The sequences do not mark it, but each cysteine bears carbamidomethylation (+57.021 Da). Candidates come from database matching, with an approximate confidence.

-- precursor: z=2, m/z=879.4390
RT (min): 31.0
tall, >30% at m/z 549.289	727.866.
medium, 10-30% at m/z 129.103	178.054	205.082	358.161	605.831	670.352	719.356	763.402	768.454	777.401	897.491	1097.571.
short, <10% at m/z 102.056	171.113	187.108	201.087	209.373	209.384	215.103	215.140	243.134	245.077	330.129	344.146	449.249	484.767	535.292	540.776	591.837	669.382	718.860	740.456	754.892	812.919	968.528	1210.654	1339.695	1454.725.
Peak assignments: 102.06 = immonium E, 171.11 = int. VA, 187.11 = int. DV-CO, 201.09 = int. EA, 205.08 = y(2), 215.10 = int. DV, 215.14 = int. EL-CO, 243.13 = int. EL, 245.08 = int. ED, 330.13 = int. EAE, 344.15 = int. EDV, 358.16 = int. LED, 449.25 = b(7)^2, 484.77 = b(8)^2, 540.78 = b(9)-NH3^2, 549.29 = b(9)^2, 605.83 = b(10)^2, 669.38 = b(5), 670.35 = b(11)^2, 718.86 = b(12)-H2O^2, 719.36 = b(12)-NH3^2, 727.87 = b(12)^2, 740.46 = a(6), 768.45 = b(6), 777.40 = b(13)^2, 812.92 = b(14)^2, 897.49 = b(7), 968.53 = b(8), 1097.57 = b(9), 1210.65 = b(10), 1339.70 = b(11), 1454.73 = b(12)
Best match: KQRQQVEAELEDVAD (high, 99%)
Monoisotopic mass: 1756.8592 Da | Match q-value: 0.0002 | Measured neutral mass: 1756.863 Da

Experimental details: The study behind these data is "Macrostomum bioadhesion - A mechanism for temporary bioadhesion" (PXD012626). Sample source (organism): Macrostomum lignano. The study identifies the proteins behind temporary adhesion in the flatworm Macrostomum lignano. Adhesive footprints from intact and tail-amputated worms, deglycosylated tail tissue, and lectin PNA pull-downs with blocked-lectin controls were analysed by LC-MS/MS after digestion with different proteases. Conditions of this sample: strain: DV1; material: tail tissue; extract: deglycosylated. Proteins were digested with Lys-N. MS/MS on Q Exactive, fragmentation by HCD.